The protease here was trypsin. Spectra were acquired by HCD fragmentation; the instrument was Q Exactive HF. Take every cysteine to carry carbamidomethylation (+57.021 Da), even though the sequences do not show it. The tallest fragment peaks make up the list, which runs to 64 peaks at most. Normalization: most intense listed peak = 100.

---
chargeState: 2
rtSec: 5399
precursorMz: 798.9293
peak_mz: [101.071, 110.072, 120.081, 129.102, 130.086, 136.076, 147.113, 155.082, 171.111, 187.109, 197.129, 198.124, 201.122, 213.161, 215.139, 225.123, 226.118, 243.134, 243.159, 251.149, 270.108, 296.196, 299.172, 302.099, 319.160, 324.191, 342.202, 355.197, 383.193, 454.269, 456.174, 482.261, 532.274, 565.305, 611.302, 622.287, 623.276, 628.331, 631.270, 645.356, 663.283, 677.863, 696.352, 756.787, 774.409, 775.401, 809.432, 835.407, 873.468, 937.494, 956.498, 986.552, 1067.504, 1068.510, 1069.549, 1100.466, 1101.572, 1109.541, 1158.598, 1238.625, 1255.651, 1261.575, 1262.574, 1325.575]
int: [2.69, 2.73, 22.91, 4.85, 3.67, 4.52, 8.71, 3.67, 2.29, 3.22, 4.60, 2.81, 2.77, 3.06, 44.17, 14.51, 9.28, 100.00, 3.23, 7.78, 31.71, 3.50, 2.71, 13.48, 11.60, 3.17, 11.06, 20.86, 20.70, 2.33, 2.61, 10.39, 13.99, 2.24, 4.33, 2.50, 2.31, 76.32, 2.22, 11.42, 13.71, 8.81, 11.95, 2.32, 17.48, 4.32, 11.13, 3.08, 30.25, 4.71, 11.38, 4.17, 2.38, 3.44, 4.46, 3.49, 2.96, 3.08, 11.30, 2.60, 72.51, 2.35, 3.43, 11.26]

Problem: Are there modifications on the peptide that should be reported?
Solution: No, none to report.

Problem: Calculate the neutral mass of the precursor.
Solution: Take the m/z, subtract 1.00728, multiply what remains by 2, and you get 1595.844 Da.

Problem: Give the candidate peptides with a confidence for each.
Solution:
#1 ELVPGDIVELNVGDK, probability 99%

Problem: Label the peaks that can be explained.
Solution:
y1-H2O+: 129.102
y1-NH3+: 130.086
y1+: 147.113
internal-PG: 155.082
internal-VP: 197.129
internal-LV: 213.161
a2+: 215.139
b2-H2O+: 225.123
b2+: 243.134
internal-PGD: 270.108
y3+: 319.160
b3-H2O+: 324.191
b3+: 342.202
internal-PGDI: 383.193
internal-PGDIV: 482.261
y5+: 532.274
b6+: 611.302
y12++: 628.331
y6+: 645.356
y13++: 677.863
y8+: 873.468
y9+: 986.552
y10+: 1101.572
y11+: 1158.598
y12-NH3+: 1238.625
y12+: 1255.651

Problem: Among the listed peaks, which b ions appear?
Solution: b2, b3 and b6.

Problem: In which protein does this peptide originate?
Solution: Calcium-transporting ATPase 2, endoplasmic reticulum-type (ECA2, O23087), residues 151 to 165 (not unique: other genes encoding it, 4).

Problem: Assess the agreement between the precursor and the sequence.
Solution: That is an error of +2.1 ppm, since the calculated m/z is 798.9276.